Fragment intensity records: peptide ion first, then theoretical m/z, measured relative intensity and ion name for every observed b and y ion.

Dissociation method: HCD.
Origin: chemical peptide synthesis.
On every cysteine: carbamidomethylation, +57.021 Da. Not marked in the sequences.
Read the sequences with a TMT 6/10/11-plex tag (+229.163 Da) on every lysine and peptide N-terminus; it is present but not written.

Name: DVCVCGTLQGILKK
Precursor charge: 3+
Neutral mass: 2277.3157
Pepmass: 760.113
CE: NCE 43
345.197[100] [b1]; 367.270[3] [y2^2]; 376.276[55] [y1]; 423.812[8] [y3^2]; 444.266[41] [b2];
480.355[6] [y4^2]; 508.865[9] [y5^2]; 572.895[7] [y6^2]; 604.296[77] [b3]; 629.437[5] [y7^2];
679.960[1] [y8^2]; 703.365[39] [b4]; 708.471[3] [y9^2]; 733.534[16] [y2]; 788.486[2] [y10^2];
838.021[2] [y11^2]; 846.618[15] [y3]; 863.395[16] [b5]; 918.036[1] [y12^2]; 920.417[13] [b6];
959.702[4] [y4]; 1016.723[14] [y5]; 1021.464[15] [b7]; 1134.548[5] [b8]; 1144.782[4] [y6];
1257.866[2] [y7]; 1262.607[4] [b9]; 1319.629[3] [b10]; 1432.713[2] [b11]

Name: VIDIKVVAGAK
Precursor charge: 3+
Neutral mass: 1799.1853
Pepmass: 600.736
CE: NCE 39
329.239[45] [b1]; 376.276[20] [y1]; 442.323[16] [b2]; 447.313[9] [y2]; 504.334[38] [y3];
514.349[47] [b5^2]; 557.350[80] [b3]; 563.884[45] [b6^2]; 565.887[16] [y7^2]; 575.371[58] [y4];
613.418[42] [b7^2]; 622.429[100] [y8^2]; 648.936[19] [b8^2]; 670.434[8] [b4]; 674.440[33] [y5];
677.447[6] [b9^2]; 679.942[16] [y9^2]; 712.966[6] [b10^2]; 736.484[27] [y10^2]; 773.508[16] [y6];
1126.760[2] [b6]

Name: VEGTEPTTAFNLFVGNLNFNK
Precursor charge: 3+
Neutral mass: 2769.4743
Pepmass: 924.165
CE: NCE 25
329.239[2] [b1]; 376.276[13] [y1]; 458.281[3] [b2]; 490.319[12] [y2]; 567.827[4] [y8^2];
616.350[3] [b4]; 637.387[9] [y3]; 641.361[3] [y9^2]; 745.393[100] [b5]; 751.430[26] [y4];
864.514[9] [y5]; 943.493[6] [b7]; 978.557[12] [y6]; 1035.578[43] [y7]; 1044.541[7] [b8];
1115.578[14] [b9]; 1134.647[15] [y8]; 1262.647[8] [b10]; 1281.715[11] [y9]; 1376.690[7] [b11];
1489.774[4] [b12]; 1636.842[3] [b13]

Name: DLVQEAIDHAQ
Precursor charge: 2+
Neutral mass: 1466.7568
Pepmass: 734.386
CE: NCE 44
147.076[10] [y1]; 218.114[10] [y2]; 345.197[86] [b1]; 355.172[14] [y3]; 458.281[90] [b2];
470.199[5] [y4]; 557.350[100] [b3]; 625.833[3] [b9^2]; 685.408[56] [b4]; 814.451[60] [b5];
885.488[35] [b6]; 998.572[4] [b7]; 1113.599[21] [b8]

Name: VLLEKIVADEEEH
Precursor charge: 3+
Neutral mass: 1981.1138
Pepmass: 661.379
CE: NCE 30
156.077[100] [y1]; 285.119[22] [y2]; 329.239[10] [b1]; 414.162[5] [y3]; 442.323[4] [b2];
521.357[10] [b5^2]; 543.205[12] [y4]; 555.407[3] [b3]; 577.899[21] [b6^2]; 627.433[30] [b7^2];
649.843[3] [y9^2]; 658.231[4] [y5]; 662.952[16] [b8^2]; 684.449[5] [b4]; 714.364[3] [y10^2];
720.466[50] [b9^2]; 729.269[4] [y6]; 784.987[28] [b10^2]; 827.448[4] [y12^2]; 849.508[62] [b11^2];
914.029[99] [b12^2]

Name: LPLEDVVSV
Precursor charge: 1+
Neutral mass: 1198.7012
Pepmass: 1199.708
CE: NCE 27
343.254[62] [b1]; 440.307[3] [b2]; 553.391[13] [b3]; 682.434[25] [b4]; 797.461[74] [b5];
857.461[48] [y8]; 896.529[71] [b6]; 995.597[100] [b7]; 1082.630[29] [b8]

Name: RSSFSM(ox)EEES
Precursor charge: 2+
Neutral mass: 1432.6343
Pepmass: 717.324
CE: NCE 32
106.050[4] [y1]; 235.092[5] [y2]; 364.135[3] [y3]; 386.271[6] [b1]; 397.722[5] [b5^2];
471.239[11] [b6^2]; 493.178[3] [y4]; 535.761[29] [b7^2]; 560.335[3] [b3]; 600.282[75] [b8^2];
640.213[2] [y5]; 664.803[100] [b9^2]; 707.404[5] [b4]; 794.436[5] [b5]; 941.471[5] [b6];
1070.514[6] [b7]; 1199.556[7] [b8]